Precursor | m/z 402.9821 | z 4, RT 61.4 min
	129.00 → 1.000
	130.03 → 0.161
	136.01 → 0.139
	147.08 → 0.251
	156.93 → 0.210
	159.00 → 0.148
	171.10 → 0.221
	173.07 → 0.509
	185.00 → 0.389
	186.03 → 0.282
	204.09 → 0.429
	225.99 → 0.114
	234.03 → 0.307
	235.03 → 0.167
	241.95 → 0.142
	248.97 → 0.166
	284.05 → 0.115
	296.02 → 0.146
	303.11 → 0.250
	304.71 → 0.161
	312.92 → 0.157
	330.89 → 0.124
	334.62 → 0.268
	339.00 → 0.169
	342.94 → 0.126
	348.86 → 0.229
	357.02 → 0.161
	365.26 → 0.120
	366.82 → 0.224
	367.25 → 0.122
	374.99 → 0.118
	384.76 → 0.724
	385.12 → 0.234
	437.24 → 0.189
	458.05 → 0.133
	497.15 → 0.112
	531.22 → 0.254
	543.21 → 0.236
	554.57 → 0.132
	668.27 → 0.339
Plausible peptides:
1) VSLKNGTLQHEVVGK (99%)
Mods: none | Mass error: -0.1 ppm | Bond coverage: 5 of 14 | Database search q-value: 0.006 | Measured neutral mass: 1607.899 Da
Interpreted peaks:
129.00,y1-H2O
147.08,y1
159.00,a2
204.09,y2
303.11,y3
334.62,y6(2+)
385.12,y4-NH3
531.22,y5
668.27,y6

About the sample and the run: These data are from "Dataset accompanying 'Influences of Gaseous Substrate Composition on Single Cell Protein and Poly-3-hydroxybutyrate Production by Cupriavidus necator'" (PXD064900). organism=Cupriavidus necator H16. Experimental condition: strain: H16 (ATCC 17699); material: cell pellet; medium: defined minimal medium DSM 55 modified. Proteolytic enzyme: trypsin. Which instrument? Orbitrap Fusion Lumos. Fragment masses are of low resolution, good to about 0.5 m/z.